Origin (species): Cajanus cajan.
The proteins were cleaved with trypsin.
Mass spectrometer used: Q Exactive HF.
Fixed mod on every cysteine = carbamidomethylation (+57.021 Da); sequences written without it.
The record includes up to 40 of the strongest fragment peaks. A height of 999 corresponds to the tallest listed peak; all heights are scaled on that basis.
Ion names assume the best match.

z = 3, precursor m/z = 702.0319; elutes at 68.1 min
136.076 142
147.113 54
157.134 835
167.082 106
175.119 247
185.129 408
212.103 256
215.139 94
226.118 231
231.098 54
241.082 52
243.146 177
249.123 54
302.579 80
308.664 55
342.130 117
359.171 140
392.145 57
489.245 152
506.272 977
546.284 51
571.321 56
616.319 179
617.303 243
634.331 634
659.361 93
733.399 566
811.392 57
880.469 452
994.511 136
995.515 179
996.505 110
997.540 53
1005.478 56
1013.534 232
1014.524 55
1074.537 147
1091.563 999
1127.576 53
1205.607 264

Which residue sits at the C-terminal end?
Arginine, R.

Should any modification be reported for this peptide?
Negative.

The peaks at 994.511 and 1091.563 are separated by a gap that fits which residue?
The step is 97.052; proline (P) has residue mass 97.053 and matches it.

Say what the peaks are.
175.12 y1 | 506.27 y4 | 634.33 y5 | 733.40 y6 | 880.47 y7 | 994.51 y8 | 1091.56 y9 | 546.28 y9^2 | 1205.61 y10 | 185.13 b2 | 1013.53 b9 | 489.25 y4-NH3 | 616.32 y5-H2O | 617.30 y5-NH3 | 308.66 y5-H2O^2 | 1074.54 y9-NH3 | 995.52 b9-H2O | 996.51 b9-NH3 | 157.13 a2 | 212.10 internal NP | 215.14 internal TL | 226.12 internal QP | 231.10 internal ET | 243.15 internal NK | 359.17 internal PNF

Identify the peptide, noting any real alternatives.
ALEETLNKNPNFVQPSFR (secure, 99%)